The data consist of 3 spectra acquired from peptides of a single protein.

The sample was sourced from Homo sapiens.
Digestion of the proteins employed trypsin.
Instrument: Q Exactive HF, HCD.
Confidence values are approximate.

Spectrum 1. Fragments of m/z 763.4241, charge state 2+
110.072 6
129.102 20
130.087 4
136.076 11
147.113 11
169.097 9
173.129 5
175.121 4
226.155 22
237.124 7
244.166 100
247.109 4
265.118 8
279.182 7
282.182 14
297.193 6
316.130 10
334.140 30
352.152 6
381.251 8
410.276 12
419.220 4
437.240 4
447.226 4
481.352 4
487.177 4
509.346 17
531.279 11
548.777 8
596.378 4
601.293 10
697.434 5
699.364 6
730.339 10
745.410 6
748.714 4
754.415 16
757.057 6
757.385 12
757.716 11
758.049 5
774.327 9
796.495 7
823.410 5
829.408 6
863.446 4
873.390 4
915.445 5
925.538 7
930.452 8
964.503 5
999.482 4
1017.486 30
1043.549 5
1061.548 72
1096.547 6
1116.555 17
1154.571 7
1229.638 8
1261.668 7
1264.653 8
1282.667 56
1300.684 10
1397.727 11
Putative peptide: KPALVSTVEGGQDPK
ID confidence: 90%
What each peak is: {"147.113": "y1", "244.166": "y2", "601.293": "y6", "730.339": "y7", "829.408": "y8", "930.452": "y9", "1017.486": "y10", "1116.555": "y11", "1229.638": "y12", "1300.684": "y13", "1397.727": "y14", "699.364": "y14(2+)", "226.155": "b2", "297.193": "b3", "410.276": "b4", "509.346": "b5", "596.378": "b6", "796.495": "b8", "925.538": "b9", "1282.667": "b13", "129.102": "y1-H2O", "130.087": "y1-NH3", "999.482": "y10-H2O", "279.182": "b3-H2O", "1264.653": "b13-H2O", "481.352": "a5", "754.415": "parent-H2O(2+)", "169.097": "internal PA", "282.182": "internal PAL", "381.251": "internal PALV"}

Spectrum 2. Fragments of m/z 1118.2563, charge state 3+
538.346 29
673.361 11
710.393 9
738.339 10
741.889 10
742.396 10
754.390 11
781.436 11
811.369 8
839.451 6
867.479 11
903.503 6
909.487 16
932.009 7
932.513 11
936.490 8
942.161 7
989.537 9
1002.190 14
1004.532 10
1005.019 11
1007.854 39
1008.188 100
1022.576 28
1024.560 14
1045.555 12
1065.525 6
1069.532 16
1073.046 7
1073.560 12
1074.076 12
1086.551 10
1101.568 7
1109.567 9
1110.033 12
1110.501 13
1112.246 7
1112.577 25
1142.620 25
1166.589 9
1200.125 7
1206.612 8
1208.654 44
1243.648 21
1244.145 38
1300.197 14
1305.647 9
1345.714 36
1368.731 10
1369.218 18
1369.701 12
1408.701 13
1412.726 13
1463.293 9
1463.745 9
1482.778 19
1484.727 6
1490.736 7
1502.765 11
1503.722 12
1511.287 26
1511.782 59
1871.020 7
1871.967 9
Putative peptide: AFLPTSHLSDHVANGPLLHHWLQAGDILHR
ID confidence: 99%
What each peak is: {"538.346": "y4", "710.393": "y6", "781.436": "y7", "909.487": "y8", "1022.576": "y9", "1208.654": "y10", "1345.714": "y11", "673.361": "y11(2+)", "1482.778": "y12", "741.889": "y12(2+)", "903.503": "y15(2+)", "932.009": "y16(2+)", "1024.560": "y18(2+)", "1074.076": "y19(2+)", "1142.620": "y20(2+)", "1200.125": "y21(2+)", "1243.648": "y22(2+)", "1300.197": "y23(2+)", "1368.731": "y24(2+)", "1511.287": "y27(2+)", "1007.854": "y27(3+)", "1045.555": "y28(3+)", "754.390": "b7", "867.479": "b8", "1069.532": "b10", "1206.612": "b11", "1305.647": "b12", "1490.736": "b14", "1004.532": "b19(2+)", "1073.046": "b20(2+)", "1502.765": "y27-NH3(2+)", "936.490": "b9-H2O", "1112.246": "parent-H2O(3+)", "1112.577": "parent-NH3(3+)", "742.396": "y12(2+) M+1", "932.513": "y16(2+) M+1", "1008.188": "y27(3+) M+1", "1244.145": "y22(2+) M+1", "1511.782": "y27(2+) M+1"}

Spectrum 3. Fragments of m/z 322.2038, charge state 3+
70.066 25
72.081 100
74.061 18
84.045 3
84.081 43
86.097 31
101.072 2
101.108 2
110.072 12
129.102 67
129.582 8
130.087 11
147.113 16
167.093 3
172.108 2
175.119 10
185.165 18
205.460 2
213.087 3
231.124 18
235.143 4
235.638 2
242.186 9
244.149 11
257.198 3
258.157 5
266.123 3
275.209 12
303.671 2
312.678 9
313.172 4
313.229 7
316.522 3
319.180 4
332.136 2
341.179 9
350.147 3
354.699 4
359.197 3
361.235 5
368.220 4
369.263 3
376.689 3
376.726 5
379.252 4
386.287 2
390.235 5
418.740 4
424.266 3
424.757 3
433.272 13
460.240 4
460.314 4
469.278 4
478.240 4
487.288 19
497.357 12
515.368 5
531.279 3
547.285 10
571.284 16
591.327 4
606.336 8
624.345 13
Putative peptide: VLKHPDKK
ID confidence: 99%
What each peak is: {"147.113": "y1", "74.061": "y1(2+)", "275.209": "y2", "390.235": "y3", "487.288": "y4", "244.149": "y4(2+)", "624.345": "y5", "312.678": "y5(2+)", "376.726": "y6(2+)", "433.272": "y7(2+)", "129.102": "y1-H2O", "130.087": "y1-NH3", "257.198": "y2-H2O", "469.278": "y4-H2O", "235.143": "y4-H2O(2+)", "235.638": "y4-NH3(2+)", "606.336": "y5-H2O", "303.671": "y5-H2O(2+)", "424.266": "y7-H2O(2+)", "424.757": "y7-NH3(2+)", "185.165": "a2", "316.522": "parent-NH3(3+)", "213.087": "internal PD", "242.186": "internal LK", "350.147": "internal HPD", "478.240": "internal KHPD", "70.066": "Imm-P", "72.081": "Imm-V", "84.081": "Imm-K-NH3", "86.097": "Imm-L/I", "101.108": "Imm-K", "110.072": "Imm-H"}

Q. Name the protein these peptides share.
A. Protein RRP5 homolog (PDCD11, Q14690).